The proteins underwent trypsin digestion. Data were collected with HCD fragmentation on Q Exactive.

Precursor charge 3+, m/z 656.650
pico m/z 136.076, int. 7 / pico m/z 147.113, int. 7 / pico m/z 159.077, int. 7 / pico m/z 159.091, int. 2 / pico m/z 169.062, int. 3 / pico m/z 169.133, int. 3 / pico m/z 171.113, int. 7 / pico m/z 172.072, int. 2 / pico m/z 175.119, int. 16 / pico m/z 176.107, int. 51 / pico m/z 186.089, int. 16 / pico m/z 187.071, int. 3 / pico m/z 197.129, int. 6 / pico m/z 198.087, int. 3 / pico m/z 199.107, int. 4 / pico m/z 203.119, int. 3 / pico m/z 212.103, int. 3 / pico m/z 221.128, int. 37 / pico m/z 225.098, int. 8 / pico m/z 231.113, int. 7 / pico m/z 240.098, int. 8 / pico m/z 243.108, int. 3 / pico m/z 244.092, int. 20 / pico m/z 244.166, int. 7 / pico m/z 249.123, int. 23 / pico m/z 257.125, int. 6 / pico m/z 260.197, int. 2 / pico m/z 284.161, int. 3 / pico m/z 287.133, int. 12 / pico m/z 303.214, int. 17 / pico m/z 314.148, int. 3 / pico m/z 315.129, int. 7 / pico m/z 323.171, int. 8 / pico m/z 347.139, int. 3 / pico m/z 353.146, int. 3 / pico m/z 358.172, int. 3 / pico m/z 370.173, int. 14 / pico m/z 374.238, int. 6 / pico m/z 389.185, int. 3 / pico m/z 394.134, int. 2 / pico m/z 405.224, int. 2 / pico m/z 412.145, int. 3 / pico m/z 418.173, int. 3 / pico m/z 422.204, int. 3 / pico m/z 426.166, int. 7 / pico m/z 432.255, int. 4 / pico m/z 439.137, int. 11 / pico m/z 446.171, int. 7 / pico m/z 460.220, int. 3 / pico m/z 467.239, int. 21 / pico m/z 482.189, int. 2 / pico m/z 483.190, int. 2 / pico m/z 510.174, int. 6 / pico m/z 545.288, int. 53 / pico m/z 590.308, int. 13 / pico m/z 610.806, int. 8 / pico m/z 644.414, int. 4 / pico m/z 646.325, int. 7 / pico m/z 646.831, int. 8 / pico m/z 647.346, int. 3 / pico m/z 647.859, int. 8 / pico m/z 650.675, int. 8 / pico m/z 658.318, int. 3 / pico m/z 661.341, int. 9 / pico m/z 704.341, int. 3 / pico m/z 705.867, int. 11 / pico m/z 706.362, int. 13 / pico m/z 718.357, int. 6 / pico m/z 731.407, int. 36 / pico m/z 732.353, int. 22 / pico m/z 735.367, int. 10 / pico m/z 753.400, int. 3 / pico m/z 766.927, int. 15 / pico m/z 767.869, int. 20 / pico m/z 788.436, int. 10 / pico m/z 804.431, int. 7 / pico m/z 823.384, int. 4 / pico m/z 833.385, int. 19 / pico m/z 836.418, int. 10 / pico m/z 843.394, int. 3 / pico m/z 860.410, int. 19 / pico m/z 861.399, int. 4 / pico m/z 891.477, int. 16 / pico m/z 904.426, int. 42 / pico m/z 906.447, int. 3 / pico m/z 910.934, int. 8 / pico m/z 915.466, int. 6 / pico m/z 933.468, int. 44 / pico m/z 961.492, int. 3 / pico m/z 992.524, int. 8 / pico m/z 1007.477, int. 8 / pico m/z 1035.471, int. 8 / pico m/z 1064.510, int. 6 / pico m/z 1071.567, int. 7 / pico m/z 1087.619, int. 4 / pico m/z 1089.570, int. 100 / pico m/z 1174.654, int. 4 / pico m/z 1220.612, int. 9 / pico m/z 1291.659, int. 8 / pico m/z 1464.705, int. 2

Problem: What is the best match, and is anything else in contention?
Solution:
* FTGQAGN[Deamidated]AMPTSC[Carbamidomethyl]VLEKR - probable

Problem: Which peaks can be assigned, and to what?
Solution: y1 175.119 | a2 221.128 | b2-H2O 231.113 | internal AGN[Deamidated] 244.092 | b2 249.123 | internal GQA 257.125 | internal TGQ 287.133 | y2 303.214 | internal GQAG 314.148 | internal AGN[Deamidated]A 315.129 | internal SC[Carbamidomethyl]V 347.139 | internal TGQA 358.172 | y3 432.255 | internal PTSC[Carbamidomethyl] 446.171 | internal SC[Carbamidomethyl]VL 460.220 | y9++ 545.288 | y10++ 610.806 | y5 644.414 | y11++ 646.325 | y11++ M+1 646.831 | internal PTSC[Carbamidomethyl]VL 658.318 | y13++ 732.353 | y14++ 767.869 | y6 804.431 | y15-NH3++ 823.384 | y16++ 860.410 | y7 891.477 | y17++ 910.934 | y8 992.524 | y9-H2O 1071.567 | y9 1089.570 | y10 1220.612 | y11 1291.659

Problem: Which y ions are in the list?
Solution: y1, y2, y3, y5, y6, y7, y8, y9, y10, y11, y13, y14, y16 and y17.

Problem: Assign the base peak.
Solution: That peak, m/z 1089.570, is y9: the last 9 residues (PTSCVLEKR), charge 1+.